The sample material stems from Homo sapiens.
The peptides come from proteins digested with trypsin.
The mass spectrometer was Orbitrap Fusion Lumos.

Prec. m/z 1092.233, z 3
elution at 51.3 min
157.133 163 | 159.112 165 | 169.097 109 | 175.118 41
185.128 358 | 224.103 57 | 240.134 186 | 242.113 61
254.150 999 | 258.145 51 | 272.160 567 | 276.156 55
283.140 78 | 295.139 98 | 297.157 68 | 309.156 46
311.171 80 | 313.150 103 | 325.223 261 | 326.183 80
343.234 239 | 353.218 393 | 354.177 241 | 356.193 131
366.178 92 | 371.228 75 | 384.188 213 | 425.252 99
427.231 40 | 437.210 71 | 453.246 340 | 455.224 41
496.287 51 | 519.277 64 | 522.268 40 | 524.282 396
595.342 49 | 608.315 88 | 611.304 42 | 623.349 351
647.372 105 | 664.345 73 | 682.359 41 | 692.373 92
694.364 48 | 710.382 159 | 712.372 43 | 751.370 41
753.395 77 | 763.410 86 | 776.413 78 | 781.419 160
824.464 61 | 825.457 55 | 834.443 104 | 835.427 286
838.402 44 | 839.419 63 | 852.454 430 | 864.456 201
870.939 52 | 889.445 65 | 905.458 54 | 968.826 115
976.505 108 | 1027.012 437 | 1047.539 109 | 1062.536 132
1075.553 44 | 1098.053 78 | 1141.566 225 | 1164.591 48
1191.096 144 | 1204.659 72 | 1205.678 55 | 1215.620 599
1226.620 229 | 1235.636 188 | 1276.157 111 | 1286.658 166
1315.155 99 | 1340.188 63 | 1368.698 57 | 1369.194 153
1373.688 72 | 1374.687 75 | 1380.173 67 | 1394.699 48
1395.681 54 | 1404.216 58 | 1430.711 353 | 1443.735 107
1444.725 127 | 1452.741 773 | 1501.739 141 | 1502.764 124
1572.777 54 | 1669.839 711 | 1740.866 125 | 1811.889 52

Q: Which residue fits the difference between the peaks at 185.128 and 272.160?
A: The gap amounts to 87.032; the matching residue is serine (S) at residue mass 87.032.

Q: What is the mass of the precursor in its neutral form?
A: 3273.677 Da. Working: subtract the proton mass 1.00728 from the m/z, then multiply by 3.

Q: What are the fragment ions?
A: y2 at 276.156; y4 at 519.277; y5 at 647.372; y6 at 776.413; y7 at 905.458; y8 at 976.505; y9 at 1047.539; y11 at 1215.620; y11++ at 608.315; y12 at 1286.658; y13 at 1373.688; y14 at 1430.711; y15 at 1501.739; y15++ at 751.370; y16 at 1572.777; y17 at 1669.839; y17++ at 835.427; y18 at 1740.866; y18++ at 870.939; y19 at 1811.889; y22++ at 1027.012; y23++ at 1062.536; y24++ at 1098.053; y25++ at 1141.566; y26++ at 1191.096; y27++ at 1226.620; y28++ at 1276.157; y30++ at 1340.188; y31++ at 1368.698; y32++ at 1404.216; y33++ at 1452.741; b2 at 185.128; b3 at 272.160; b4 at 371.228; y2-H2O at 258.145; y32-NH3++ at 1395.681; y33-H2O++ at 1443.735; b3-H2O at 254.150; b4-H2O at 353.218; b15-H2O at 1204.659; a2 at 157.133; a4 at 343.234; internal PA at 169.097; internal PGS-H2O at 224.103; internal AAP at 240.134; internal PGS at 242.113; internal PAGG at 283.140; internal AAPG at 297.157; internal AAPA at 311.171; internal APGS at 313.150; internal PAGGA at 354.177; internal PGSAA at 384.188; internal PAGGAV at 453.246; internal PAAGSA at 455.224; y31++ M+1 at 1369.194; y13 M+1 at 1374.687

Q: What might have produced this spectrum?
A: LASVPAGGAVAVSAAPGSAAPAAGSAPAAAEEKKDEK (prob. 0.99)

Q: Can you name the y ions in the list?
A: y2, y4, y5, y6, y7, y8, y9, y11, y12, y13, y14, y15, y16, y17, y18, y19, y22, y23, y24, y25, y26, y27, y28, y30, y31, y32 and y33.

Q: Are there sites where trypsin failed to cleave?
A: Missed after K33 and K34; count 2.